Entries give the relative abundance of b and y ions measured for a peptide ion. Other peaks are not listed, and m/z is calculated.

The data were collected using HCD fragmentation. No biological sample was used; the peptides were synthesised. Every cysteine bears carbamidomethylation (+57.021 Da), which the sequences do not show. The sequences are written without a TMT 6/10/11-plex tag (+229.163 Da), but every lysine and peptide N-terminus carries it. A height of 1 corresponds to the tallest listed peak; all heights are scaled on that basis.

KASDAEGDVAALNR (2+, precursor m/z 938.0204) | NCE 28
```text
175.119|0.17 y1
289.162|0.05 y2
544.320|0.08 y5
587.428|0.22 b1
616.830|0.06 b8++
643.389|1.00 y6
658.465|0.10 b2
701.883|0.18 b10++
737.401|0.20 b11++
793.943|0.08 b12++
815.437|0.23 y8
850.965|0.06 b13++
860.524|0.75 b4
1015.517|0.58 y10
1060.604|0.14 b6
1217.576|0.08 y12
1232.652|0.38 b8
1288.613|0.12 y13
1700.922|0.05 b13
```

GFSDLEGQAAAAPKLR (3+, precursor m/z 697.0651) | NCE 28
```text
606.375|1.00 y10++
636.319|1.00 b4
727.438|1.00 y12++
```

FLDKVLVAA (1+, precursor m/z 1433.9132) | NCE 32
```text
377.239|0.09 b1
490.323|0.09 b2
605.350|0.46 b3
829.571|0.33 y6
944.598|0.06 y7
962.608|0.68 b4
1057.682|0.07 y8
1061.676|0.85 b5
1174.760|1.00 b6
1273.828|0.84 b7
1344.865|0.36 b8
```

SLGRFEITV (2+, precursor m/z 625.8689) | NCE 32
```text
219.134|0.50 y2
460.264|1.00 b6++
516.806|0.50 b7++
567.329|0.75 b8++
```

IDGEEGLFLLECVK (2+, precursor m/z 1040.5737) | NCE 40
```text
343.254|0.10 b1
376.276|1.00 y1
458.281|0.34 b2
475.344|0.28 y2
515.303|0.33 b3
635.375|0.54 y3
644.345|0.57 b4
764.417|0.35 y4
773.388|0.47 b5
830.409|0.88 b6
877.501|0.30 y5
943.493|0.95 b7
990.586|0.26 y6
1090.562|0.69 b8
1137.654|0.19 y7
1203.646|0.39 b9
1250.738|0.05 y8
1307.760|0.09 y9
1316.730|0.09 b10
1445.773|0.06 b11
1622.866|0.06 y12
```

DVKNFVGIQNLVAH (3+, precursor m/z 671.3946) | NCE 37
```text
156.077|0.78 y1
227.114|0.44 y2
326.182|0.06 y3
345.197|0.05 b1
401.265|0.02 b3++
439.266|0.01 y4
444.266|0.02 b2
458.287|0.07 b4++
531.821|0.17 b5++
581.355|0.27 b6++
609.866|0.55 b7++
666.408|0.38 b8++
730.437|0.54 b9++
787.459|1.00 b10++
801.523|0.01 b3
844.001|0.27 b11++
851.473|0.01 y8
893.535|0.06 b12++
915.566|0.02 b4
929.054|0.03 b13++
1062.635|0.02 b5
1161.703|0.03 b6
1218.725|0.03 b7
1331.809|0.02 b8
```

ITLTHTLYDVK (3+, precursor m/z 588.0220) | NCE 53
```text
343.254|0.66 b1
376.276|0.36 y1
398.250|0.04 b5++
444.302|1.00 b2
448.774|0.02 b6++
475.344|0.30 y2
557.386|0.54 b3
590.371|0.08 y3
658.434|0.35 b4
753.434|0.03 y4
```

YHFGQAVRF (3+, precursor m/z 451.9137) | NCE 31
```text
166.086|0.06 y1
265.650|0.22 b2++
322.187|0.03 y2
339.184|0.05 b3++
367.695|0.09 b4++
393.234|0.41 b1
421.256|0.06 y3
431.724|0.07 b5++
467.243|0.05 b6++
481.254|0.01 y8++
492.293|0.25 y4
530.292|1.00 b2
620.352|0.17 y5
677.361|0.78 b3
734.382|0.06 b4
824.441|0.18 y7
```

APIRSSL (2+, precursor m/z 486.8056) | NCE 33
```text
132.102|0.23 y1
219.134|0.29 y2
301.207|1.00 b1
306.166|0.10 y3
334.226|0.75 b4++
336.706|0.05 y6++
377.742|0.20 b5++
398.260|0.08 b2
421.258|0.33 b6++
511.344|0.46 b3
672.404|0.96 y6
```

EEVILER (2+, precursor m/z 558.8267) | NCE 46
```text
175.119|0.98 y1
304.162|0.08 y2
359.213|0.31 b1
417.246|0.08 y3
488.255|1.00 b2
530.330|0.06 y4
587.324|0.82 b3
629.398|0.11 y5
700.408|0.27 b4
758.441|0.09 y6
813.492|0.03 b5
```

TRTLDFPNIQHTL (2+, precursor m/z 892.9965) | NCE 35
```text
233.150|0.06 y2
331.218|0.09 b1
370.208|0.27 y3
482.277|0.03 b6++
487.319|0.03 b2
498.267|0.05 y4
530.803|0.05 b7++
587.825|0.58 b8++
644.367|0.31 b9++
708.396|0.77 b10++
776.925|0.18 b11++
816.478|1.00 b5
822.447|0.06 y7
827.449|0.11 b12++
963.546|0.15 b6
969.515|0.07 y8
1060.599|0.04 b7
1174.642|0.34 b8
1287.726|0.22 b9
1415.784|0.43 b10
```

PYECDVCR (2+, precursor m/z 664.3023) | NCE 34
```text
175.119|0.44 y1
327.223|0.02 b1
335.150|0.09 y2
434.218|0.76 y3
490.286|0.16 b2
549.245|0.05 y4
619.329|0.22 b3
709.276|0.18 y5
779.360|0.07 b4
838.318|0.09 y6
894.386|1.00 b5
993.455|0.17 b6
1001.382|0.10 y7
```